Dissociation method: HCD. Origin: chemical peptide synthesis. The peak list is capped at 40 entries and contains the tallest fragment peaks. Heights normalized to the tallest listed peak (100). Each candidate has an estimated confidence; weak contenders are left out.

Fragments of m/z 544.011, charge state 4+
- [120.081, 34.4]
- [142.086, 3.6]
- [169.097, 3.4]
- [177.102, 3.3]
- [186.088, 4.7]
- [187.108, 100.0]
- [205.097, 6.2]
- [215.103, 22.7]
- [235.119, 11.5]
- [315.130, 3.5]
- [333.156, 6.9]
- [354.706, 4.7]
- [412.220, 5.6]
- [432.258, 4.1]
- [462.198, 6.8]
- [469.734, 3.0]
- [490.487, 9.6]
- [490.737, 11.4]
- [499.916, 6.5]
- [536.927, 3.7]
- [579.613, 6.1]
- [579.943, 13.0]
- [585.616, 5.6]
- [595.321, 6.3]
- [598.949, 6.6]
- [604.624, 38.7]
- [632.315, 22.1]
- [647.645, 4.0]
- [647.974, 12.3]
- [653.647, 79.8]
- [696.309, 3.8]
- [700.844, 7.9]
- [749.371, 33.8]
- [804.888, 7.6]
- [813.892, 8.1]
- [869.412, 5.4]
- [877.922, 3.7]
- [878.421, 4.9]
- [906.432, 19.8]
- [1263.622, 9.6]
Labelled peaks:
| m/z | ion |
|---|---|
| 120.081 | F immonium |
| 177.102 | internal FG-CO |
| 186.088 | internal GQ |
| 187.108 | a2 |
| 205.097 | internal FG |
| 215.103 | b2 |
| 235.119 | internal PH |
| 315.130 | internal GQE |
| 333.156 | internal FGQ |
| 354.706 | y5²⁺ |
| 412.220 | y6²⁺ |
| 432.258 | y3 |
| 462.198 | internal FGQE |
| 469.734 | y7²⁺ |
| 490.487 | y16⁴⁺ |
| 490.737 | y16⁴⁺ isotope |
| 499.916 | y12³⁺ |
| 585.616 | y14³⁺ |
| 595.321 | y4 |
| 604.624 | y15³⁺ |
| 632.315 | y10²⁺ |
| 653.647 | y16³⁺ |
| 700.844 | y11²⁺ |
| 749.371 | y12²⁺ |
| 804.888 | y13-H2O²⁺ |
| 813.892 | y13²⁺ |
| 869.412 | y14-NH3²⁺ |
| 877.922 | y14²⁺ |
| 878.421 | y14²⁺ isotope |
| 906.432 | y15²⁺ |
| 1263.622 | y10 |
Putative peptide: DVFGQEPHPVEDDLYKER
Match confidence: near certain, 99%
Lower-ranked matches: n/a
Molecular formula: C96H141N25O33 | Precursor neutral mass: 2172.015 Da | Order taken from the database: D1-V2, P9-E11, K16-R18